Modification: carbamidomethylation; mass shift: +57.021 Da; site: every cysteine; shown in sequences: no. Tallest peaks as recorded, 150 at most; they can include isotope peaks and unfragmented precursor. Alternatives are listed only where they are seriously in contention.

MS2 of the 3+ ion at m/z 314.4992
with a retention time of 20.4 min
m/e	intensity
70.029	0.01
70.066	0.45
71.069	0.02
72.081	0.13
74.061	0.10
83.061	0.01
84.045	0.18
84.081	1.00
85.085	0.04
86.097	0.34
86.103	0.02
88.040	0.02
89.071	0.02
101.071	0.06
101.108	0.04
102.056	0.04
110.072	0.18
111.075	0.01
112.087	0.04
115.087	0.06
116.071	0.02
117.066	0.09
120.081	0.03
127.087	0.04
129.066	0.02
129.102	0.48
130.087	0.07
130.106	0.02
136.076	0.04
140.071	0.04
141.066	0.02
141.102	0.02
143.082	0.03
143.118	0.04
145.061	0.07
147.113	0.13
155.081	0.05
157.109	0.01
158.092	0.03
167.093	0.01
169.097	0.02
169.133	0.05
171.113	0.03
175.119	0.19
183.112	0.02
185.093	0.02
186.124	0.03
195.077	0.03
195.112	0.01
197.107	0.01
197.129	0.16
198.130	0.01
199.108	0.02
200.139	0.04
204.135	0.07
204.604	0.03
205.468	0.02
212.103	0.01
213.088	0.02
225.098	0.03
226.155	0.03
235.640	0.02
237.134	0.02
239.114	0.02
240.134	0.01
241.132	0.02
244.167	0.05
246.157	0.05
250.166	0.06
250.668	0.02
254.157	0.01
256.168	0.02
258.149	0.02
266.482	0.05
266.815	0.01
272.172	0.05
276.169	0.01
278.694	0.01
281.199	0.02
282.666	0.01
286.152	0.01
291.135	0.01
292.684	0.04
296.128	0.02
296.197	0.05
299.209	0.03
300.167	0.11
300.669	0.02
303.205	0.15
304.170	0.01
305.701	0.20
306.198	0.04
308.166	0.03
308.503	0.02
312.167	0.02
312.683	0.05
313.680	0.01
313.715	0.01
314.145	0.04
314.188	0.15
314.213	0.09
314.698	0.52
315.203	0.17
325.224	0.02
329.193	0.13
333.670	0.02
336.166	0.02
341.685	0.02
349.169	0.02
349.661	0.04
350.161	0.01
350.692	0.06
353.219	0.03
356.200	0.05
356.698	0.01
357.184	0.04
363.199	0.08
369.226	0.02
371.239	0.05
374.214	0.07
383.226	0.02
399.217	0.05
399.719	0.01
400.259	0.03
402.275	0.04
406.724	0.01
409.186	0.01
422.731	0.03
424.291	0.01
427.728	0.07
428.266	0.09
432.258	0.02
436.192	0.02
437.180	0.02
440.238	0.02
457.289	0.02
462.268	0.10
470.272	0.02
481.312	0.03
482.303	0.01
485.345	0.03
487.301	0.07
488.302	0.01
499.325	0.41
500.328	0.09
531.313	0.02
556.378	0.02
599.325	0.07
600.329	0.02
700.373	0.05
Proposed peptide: SGPTHVSTR, probability 0.99
Modified residues: none
Elemental formula: C38H64N14O14
Precursor mass error: +3.3 ppm
Explained intensity: 22%
Backbone bonds with an ion: 8 of 8
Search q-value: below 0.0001
Organism: Homo sapiens
Measured neutral mass: 940.476 Da
Order not shown by the fragments: none
Annotated peaks: Imm-P at 70.066, y1 at 175.119, Imm-H at 110.072, Imm-V at 72.081, y5^2+ at 300.167, y4 at 462.268, Imm-T at 74.061, a2 at 117.066, y3 at 363.199, y8^2+ at 427.728, b2 at 145.061, y5 at 599.325, y6^2+ at 350.692, y6 at 700.373, y7^2+ at 399.217, y7^3+ at 266.482, Imm-R-NH3 at 112.087, y1-NH3 at 158.092, y6-H2O^2+ at 341.685, y5 M+1 at 600.329, int(PTH) at 336.166, y5^2+ M+1 at 300.669, Imm-P M+1 at 71.069, y7^3+ M+1 at 266.815, y7^2+ M+1 at 399.719, Imm-H M+1 at 111.075, y1-H2O at 157.109, y2 at 276.169

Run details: The sample analysed here came from Homo sapiens. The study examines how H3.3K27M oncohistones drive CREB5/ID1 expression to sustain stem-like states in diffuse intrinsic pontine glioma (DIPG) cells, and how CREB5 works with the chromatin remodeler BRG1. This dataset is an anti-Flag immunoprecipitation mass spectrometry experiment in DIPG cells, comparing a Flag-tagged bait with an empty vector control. Recorded for this sample: material: cells; extract: anti-Flag immunoprecipitation. Peptides were generated by digestion with trypsin. These are HCD spectra acquired on Q Exactive HF.